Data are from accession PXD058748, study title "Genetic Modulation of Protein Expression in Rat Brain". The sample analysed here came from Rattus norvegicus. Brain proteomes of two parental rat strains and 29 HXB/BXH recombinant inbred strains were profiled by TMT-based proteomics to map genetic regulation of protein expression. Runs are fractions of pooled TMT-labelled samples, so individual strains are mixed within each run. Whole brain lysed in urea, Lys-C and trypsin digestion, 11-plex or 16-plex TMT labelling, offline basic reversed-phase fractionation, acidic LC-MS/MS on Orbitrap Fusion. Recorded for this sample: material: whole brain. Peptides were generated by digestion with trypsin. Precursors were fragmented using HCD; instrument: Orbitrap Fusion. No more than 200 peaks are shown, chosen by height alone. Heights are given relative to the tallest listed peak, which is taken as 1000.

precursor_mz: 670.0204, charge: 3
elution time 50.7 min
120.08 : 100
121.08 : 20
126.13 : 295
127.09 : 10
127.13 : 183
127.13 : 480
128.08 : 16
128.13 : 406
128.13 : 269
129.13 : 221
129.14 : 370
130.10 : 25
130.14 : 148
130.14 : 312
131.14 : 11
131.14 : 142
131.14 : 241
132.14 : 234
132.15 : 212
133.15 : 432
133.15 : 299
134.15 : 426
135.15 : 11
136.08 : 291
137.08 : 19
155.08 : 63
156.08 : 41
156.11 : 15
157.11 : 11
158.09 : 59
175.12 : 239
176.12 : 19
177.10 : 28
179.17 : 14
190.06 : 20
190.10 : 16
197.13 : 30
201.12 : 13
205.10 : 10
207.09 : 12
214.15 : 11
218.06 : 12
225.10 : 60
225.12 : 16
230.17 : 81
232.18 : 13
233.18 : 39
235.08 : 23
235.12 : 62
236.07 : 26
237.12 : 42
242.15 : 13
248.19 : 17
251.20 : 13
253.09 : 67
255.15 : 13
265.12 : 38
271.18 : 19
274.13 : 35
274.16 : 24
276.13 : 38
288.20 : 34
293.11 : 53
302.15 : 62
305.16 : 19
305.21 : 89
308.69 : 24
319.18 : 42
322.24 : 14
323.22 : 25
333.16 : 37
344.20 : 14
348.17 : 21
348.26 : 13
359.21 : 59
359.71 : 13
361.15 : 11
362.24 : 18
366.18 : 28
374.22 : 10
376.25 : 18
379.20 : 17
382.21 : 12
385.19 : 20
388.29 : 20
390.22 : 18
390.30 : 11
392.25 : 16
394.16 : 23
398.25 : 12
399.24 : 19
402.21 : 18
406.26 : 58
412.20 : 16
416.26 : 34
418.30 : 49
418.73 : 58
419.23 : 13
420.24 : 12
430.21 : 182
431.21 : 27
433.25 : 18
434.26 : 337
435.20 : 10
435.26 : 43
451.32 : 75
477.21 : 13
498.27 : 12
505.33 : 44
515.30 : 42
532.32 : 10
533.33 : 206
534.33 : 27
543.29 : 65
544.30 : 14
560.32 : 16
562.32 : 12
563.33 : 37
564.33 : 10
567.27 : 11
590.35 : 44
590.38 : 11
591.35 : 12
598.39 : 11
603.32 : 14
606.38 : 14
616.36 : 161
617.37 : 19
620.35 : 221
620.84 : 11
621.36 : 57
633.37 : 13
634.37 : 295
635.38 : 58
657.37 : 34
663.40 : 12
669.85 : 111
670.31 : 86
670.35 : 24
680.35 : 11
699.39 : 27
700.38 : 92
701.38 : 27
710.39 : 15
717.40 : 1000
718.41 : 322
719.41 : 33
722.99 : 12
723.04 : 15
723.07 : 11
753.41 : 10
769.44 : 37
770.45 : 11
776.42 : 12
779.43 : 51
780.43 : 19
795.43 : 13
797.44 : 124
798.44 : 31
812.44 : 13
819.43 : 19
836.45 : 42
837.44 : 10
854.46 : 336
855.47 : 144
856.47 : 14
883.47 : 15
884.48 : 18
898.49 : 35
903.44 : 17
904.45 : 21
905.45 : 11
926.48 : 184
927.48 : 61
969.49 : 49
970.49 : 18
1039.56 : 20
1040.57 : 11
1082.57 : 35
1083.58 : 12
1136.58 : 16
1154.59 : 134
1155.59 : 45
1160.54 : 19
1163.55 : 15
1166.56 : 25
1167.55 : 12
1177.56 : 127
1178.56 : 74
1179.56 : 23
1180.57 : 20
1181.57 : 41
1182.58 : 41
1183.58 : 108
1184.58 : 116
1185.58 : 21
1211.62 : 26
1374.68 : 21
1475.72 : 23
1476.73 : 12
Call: (+304.21)-EVTYELDHPGFQIR (99%)
Modified residues: a TMTpro tag on the N-terminus | Elemental formula: C85[13C]7H139N21[15N]2O27 | Theoretical neutral mass: 2007.0386 Da | Mass error: +0.4 ppm | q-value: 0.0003 | Observed mass: 2007.039 Da
Fragment ions:
  120.08 F immonium
  121.08 F immonium isotope
  126.13 tag reporter
  127.09 internal PG-CO
  127.13 tag reporter
  127.13 tag reporter
  128.13 tag reporter
  128.13 tag reporter
  129.13 tag reporter
  129.14 tag reporter
  130.14 tag reporter
  130.14 tag reporter
  131.14 tag reporter
  131.14 tag reporter
  131.14 tag reporter
  132.14 tag reporter
  132.15 tag reporter
  133.15 tag reporter
  133.15 tag reporter
  134.15 tag reporter
  135.15 tag reporter
  136.08 Y immonium
  137.08 Y immonium isotope
  155.08 internal PG
  157.11 y1-H2O+
  158.09 y1-NH3+
  175.12 y1+
  176.12 y1+ isotope
  177.10 internal GF-CO
  201.12 internal VT
  205.10 internal GF
  214.15 internal QI-CO
  225.10 internal DH-CO
  235.12 internal HP
  237.12 internal TY-CO
  242.15 internal QI
  253.09 internal DH
  265.12 internal TY
  271.18 y2-NH3+
  276.13 internal FQ
  288.20 y2+
  293.11 internal YE
  302.15 internal PGF
  305.21 intact tag
  333.16 internal GFQ
  359.21 y6++
  359.71 y6++ isotope
  366.18 internal LDH
  394.16 internal TYE
  398.25 y3-H2O+
  399.24 y3-NH3+
  406.26 a1+
  416.26 y3+
  430.21 internal PGFQ
  431.21 internal PGFQ isotope
  434.26 b1+
  435.26 b1+ isotope
  505.33 a2+
  533.33 b2+
  534.33 b2+ isotope
  543.29 internal PGFQI
  544.30 internal PGFQI isotope
  563.33 y4+
  564.33 y4+ isotope
  603.32 y5-NH3+
  606.38 a3+
  616.36 b3-H2O+
  617.37 b3-H2O+ isotope
  620.35 y5+
  621.36 y5+ isotope
  634.37 b3+
  635.38 b3+ isotope
  700.38 y6-NH3+
  701.38 y6-NH3+ isotope
  717.40 y6+
  718.41 y6+ isotope
  719.41 y6+ 2nd isotope
  769.44 a4+
  770.45 a4+ isotope
  779.43 b4-H2O+
  780.43 b4-H2O+ isotope
  797.44 b4+
  798.44 b4+ isotope
  837.44 y7-NH3+
  854.46 y7+
  855.47 y7+ isotope
  856.47 y7+ 2nd isotope
  898.49 a5+
  926.48 b5+
  927.48 b5+ isotope
  969.49 y8+
  970.49 y8+ isotope
  1039.56 b6+
  1040.57 b6+ isotope
  1082.57 y9+
  1083.58 y9+ isotope
  1136.58 b7-H2O+
  1154.59 b7+
  1155.59 b7+ isotope
  1211.62 y10+
  1374.68 y11+
  1475.72 y12+
  1476.73 y12+ isotope